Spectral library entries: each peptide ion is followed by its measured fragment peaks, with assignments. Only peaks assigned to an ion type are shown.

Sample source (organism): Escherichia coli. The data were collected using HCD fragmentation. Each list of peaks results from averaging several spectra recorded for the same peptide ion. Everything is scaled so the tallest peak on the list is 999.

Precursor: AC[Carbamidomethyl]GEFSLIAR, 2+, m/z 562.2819
(84.045,163) (imm(E-H2O))
(86.097,999) (imm(L/I))
(102.055,103) (imm(E))
(120.081,455) (imm(F))
(133.043,93) (imm(C(cam)))
(173.129,278) (int. SL-CO)
(175.119,465) (y1+)
(201.124,110) (int. SL)
(204.081,261) (a2+)
(218.060,75) (int. C[Carbamidomethyl]G)
(232.075,350) (b2+)
(246.156,140) (y2+)
(289.097,93) (b3+)
(347.102,118) (int. C[Carbamidomethyl]GE)
(359.241,95) (y3+)
(472.325,83) (y4+)
(559.358,265) (y5+)
(706.426,391) (y6+)
(835.468,118) (y7+)
(892.490,849) (y8+)
Conf.: 99%

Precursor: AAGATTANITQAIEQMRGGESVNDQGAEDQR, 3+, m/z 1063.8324
(243.146,191) (a4+)
(271.141,168) (b4+)
(303.179,825) (y2+)
(354.178,146) (b5-H2O+)
(372.189,100) (b5+)
(418.205,59) (y3+)
(455.226,163) (b6-H2O+)
(526.264,103) (b7-H2O+)
(771.402,91) (b9+)
(786.340,65) (y7-NH3+)
(803.367,341) (y7+)
(809.367,62) (y15++)
(938.919,103) (y17++)
(1003.438,207) (y18++)
(1032.434,63) (y9+)
(1059.981,178) (y19++)
(1095.500,272) (y20++)
(1151.019,92) (y21-NH3++)
(1159.533,229) (y21++)
(1210.054,999) (y22++)
(1218.536,70) (y11+)
(1266.595,305) (y23++)
(1315.109,94) (y24-NH3++)
(1323.620,670) (y24++)
(1350.623,68) (y25-NH3++)
(1359.139,511) (y25++)
(1401.156,78) (y26-NH3++)
(1409.662,475) (y26++)
(1460.187,402) (y27++)
(1524.213,68) (y29++)
Conf.: 99%

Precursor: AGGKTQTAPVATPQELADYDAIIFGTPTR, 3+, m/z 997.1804
(226.119,652) (int. PQ)
(355.162,810) (int. PQE)
(373.221,457) (y3+)
(415.232,120) (b5+)
(468.247,325) (int. PQEL)
(474.269,191) (y4+)
(531.290,672) (y5+)
(539.285,147) (int. PQELA)
(543.291,145) (b6+)
(626.326,127) (b7-H2O+)
(644.338,248) (b7+)
(654.310,287) (int. PQELAD)
(678.359,988) (y6+)
(697.365,272) (b8-H2O+)
(710.365,108) (b15-H2O++)
(715.375,790) (b8+)
(719.372,115) (b15++)
(791.443,999) (y7+)
(904.528,434) (y8+)
(911.497,293) (b10+)
(945.477,113) (y17-NH3++)
(953.985,304) (y17++)
(964.519,73) (b11-H2O+)
(975.566,596) (y9+)
(982.534,293) (b11+)
(1065.571,266) (b12-H2O+)
(1083.582,735) (b12+)
(1090.592,615) (y10+)
(1253.655,557) (y11+)
(1368.683,793) (y12+)
(1439.720,859) (y13+)
(1552.805,309) (y14+)
(1681.850,204) (y15+)
(1906.976,309) (y17+)
Conf.: 99%